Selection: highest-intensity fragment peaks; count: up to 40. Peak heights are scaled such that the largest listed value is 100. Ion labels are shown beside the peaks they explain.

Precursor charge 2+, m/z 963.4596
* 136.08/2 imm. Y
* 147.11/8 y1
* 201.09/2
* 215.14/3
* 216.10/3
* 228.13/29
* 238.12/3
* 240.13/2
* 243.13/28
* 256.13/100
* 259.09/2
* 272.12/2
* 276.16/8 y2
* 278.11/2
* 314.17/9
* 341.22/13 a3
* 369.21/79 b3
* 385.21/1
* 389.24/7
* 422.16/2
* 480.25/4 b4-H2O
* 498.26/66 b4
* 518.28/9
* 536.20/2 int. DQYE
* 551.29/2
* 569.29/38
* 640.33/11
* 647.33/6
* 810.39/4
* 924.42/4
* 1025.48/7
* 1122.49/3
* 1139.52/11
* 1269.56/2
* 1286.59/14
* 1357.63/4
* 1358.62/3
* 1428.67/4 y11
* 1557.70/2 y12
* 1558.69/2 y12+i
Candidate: [+27.9949]-ILNEMRDQYEKMAEK
ID confidence: unlikely, 30%
Not ruled out: something unlisted (likely, 70%)

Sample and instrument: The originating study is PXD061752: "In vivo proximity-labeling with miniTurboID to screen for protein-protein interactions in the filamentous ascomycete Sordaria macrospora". In terms of species, the sample is from Sordaria macrospora. Experimental condition: material: mycelium, biotin affinity-enriched proteins; medium: Biomalt maize medium. Protein digestion was performed with trypsin. What were the spectra measured on? Q Exactive HF. Peaks come from MaxQuant's processed lists, in which most multiply charged fragments are given as 1+.